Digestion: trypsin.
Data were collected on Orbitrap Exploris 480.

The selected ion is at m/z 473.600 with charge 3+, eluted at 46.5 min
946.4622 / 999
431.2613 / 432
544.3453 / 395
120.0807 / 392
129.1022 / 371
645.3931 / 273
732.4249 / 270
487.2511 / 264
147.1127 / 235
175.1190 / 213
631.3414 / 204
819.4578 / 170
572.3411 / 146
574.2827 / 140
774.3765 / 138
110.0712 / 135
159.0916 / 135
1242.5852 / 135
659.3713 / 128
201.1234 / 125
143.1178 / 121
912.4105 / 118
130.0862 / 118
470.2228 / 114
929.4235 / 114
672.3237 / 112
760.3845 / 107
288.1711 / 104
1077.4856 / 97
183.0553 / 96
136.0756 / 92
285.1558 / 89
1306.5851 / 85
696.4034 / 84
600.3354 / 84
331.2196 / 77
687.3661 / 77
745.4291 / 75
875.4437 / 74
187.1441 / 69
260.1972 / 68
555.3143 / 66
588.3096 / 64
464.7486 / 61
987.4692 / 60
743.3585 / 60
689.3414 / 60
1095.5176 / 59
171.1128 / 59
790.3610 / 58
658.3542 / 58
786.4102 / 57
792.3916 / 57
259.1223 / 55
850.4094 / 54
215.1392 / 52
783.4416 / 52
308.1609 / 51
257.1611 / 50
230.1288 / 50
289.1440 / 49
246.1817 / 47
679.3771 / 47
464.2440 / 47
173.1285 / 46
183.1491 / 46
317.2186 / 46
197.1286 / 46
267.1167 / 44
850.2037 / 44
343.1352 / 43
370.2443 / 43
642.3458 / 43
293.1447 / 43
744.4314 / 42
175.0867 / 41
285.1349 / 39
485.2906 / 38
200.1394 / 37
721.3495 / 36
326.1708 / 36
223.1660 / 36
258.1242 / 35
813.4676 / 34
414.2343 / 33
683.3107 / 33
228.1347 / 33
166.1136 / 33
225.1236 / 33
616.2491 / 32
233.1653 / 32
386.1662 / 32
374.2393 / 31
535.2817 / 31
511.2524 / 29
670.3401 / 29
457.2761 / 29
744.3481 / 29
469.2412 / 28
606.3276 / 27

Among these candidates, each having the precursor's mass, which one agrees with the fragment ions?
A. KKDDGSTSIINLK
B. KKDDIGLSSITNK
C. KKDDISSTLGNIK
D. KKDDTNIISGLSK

C = KKDDISSTLGNIK. Per candidate, the matched b and y ions number 5 for A, 5 for B, 13 for C and 4 for D.

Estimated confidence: 99%
Ions assigned:
b(2)++: 129.10
y(1)-NH3: 130.09
y(1): 147.11
y(2): 260.20
internal LGN: 285.16
y(3): 374.24
y(4)-NH3: 414.23
y(4): 431.26
b(4)-H2O: 469.24
b(4)-NH3: 470.22
b(4): 487.25
y(5): 544.35
a(5): 572.34
b(5): 600.34
y(6): 645.39
a(6): 659.37
b(6)-NH3: 670.34
b(6): 687.37
y(7): 732.42
y(8): 819.46
b(8): 875.44